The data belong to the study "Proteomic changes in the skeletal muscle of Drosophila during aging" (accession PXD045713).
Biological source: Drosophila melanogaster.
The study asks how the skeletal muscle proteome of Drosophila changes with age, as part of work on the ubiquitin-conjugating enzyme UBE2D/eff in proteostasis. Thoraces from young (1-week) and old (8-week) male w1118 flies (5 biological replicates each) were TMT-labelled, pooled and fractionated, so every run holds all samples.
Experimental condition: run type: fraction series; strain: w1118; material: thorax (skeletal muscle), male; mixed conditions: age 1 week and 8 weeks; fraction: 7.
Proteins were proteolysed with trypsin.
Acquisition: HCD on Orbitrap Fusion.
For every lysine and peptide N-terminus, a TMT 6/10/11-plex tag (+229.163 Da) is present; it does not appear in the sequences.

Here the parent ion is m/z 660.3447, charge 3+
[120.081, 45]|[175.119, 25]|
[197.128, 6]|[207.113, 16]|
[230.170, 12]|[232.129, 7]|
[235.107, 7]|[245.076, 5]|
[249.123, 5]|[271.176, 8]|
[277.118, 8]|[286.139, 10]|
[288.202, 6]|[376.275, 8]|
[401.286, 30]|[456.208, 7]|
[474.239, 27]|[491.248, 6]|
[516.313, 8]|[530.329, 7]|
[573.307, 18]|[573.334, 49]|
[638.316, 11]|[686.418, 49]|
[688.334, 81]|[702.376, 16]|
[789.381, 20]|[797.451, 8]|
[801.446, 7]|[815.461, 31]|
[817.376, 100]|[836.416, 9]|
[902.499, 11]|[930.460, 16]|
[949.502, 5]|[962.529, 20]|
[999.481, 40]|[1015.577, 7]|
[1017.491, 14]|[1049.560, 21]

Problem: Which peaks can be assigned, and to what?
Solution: y1 +R = 175.119, y2 +I = 288.202, y3 +L = 401.286, y4 +D = 516.313, y5 +G = 573.334, y6 +I = 686.418, y7 +E = 815.461, y8 +F = 962.529, y9 +S = 1049.560, b2 +ED = 474.239, b3 +V = 573.307, b4 +D = 688.334, b5 +E = 817.376, b6 +L = 930.460, b7 +S = 1017.491, y2-NH3 = 271.176, y7-H2O = 797.451, b7-H2O = 999.481, a5 = 789.381, SF-CO internal = 207.113, SF internal = 235.107, DE internal = 245.076, FE-CO internal = 249.123, FE internal = 277.118, IGD internal = 286.139, F immonium = 120.081, intact tag = 230.170

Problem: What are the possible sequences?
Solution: EDVDELSFEIGDLIR
Assignment confidence: 0.99

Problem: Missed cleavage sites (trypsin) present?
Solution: None were missed.